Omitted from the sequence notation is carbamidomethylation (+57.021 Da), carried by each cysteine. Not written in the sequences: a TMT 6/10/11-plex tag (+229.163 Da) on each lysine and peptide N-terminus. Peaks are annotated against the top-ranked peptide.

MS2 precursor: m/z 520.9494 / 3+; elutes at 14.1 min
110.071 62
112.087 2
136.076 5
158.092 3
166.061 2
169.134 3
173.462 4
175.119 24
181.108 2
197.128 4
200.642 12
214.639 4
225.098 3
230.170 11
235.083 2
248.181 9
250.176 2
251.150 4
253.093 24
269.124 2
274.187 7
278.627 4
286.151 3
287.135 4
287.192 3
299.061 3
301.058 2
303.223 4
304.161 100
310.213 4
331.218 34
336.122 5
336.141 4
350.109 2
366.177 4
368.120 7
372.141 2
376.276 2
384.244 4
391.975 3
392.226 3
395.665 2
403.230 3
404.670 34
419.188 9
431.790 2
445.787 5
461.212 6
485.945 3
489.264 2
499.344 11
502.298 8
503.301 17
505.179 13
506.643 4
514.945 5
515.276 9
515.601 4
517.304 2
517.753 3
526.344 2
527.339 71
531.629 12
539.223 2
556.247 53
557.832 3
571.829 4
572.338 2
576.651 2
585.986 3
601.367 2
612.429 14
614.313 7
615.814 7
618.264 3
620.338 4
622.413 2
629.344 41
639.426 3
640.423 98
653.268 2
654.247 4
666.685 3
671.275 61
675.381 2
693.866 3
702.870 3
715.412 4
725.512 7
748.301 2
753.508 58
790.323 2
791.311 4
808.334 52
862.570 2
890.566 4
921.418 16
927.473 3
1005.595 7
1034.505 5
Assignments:
imm(H)	110.071
imm(R-NH3)	112.087
y1-NH3	158.092
internal PV-CO	169.134
y1	175.119
internal PV	197.128
internal HD-CO	225.098
cleaved tag	230.170
internal LH	251.150
internal HD	253.093
y4++	278.627
y2-H2O	286.151
y2-NH3	287.135
a1	303.223
y2	304.161
internal PVL	310.213
b1	331.218
y5++	336.141
internal LHD	366.177
internal DHD	368.120
y6-H2O++	395.665
y6++	404.670
y3	419.188
b6++	445.787
y7++	461.212
a3	499.344
b7++	503.301
internal HDHD	505.179
p-H2O+++	514.945
p-NH3+++	515.276
y8++	517.753
b3	527.339
y4-NH3	539.223
y4	556.247
b8++	571.829
a4	612.429
y10++	615.814
b9-H2O++	620.338
b4-H2O	622.413
b9++	629.344
b4	640.423
y5-H2O	653.268
y5-NH3	654.247
y5	671.275
internal PVLLHD	675.381
b10++	693.866
a5	725.512
b5	753.508
y6-H2O	790.323
y6-NH3	791.311
y6	808.334
a6	862.570
b6	890.566
y7	921.418
b7	1005.595
y8	1034.505
Interpretation: TPVLLHDHDER
Posterior probability: 99%
Also possible: none
Cleavages seen: 9 of 10
Neutral mass: 1559.826 Da

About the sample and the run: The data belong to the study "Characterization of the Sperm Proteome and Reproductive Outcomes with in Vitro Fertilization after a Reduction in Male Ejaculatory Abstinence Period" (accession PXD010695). Sample species: Homo sapiens. The sample: material: sperm from semen; clinical group: normal. For digestion, trypsin was used. The measurements used Orbitrap Fusion as the mass spectrometer and HCD for fragmentation.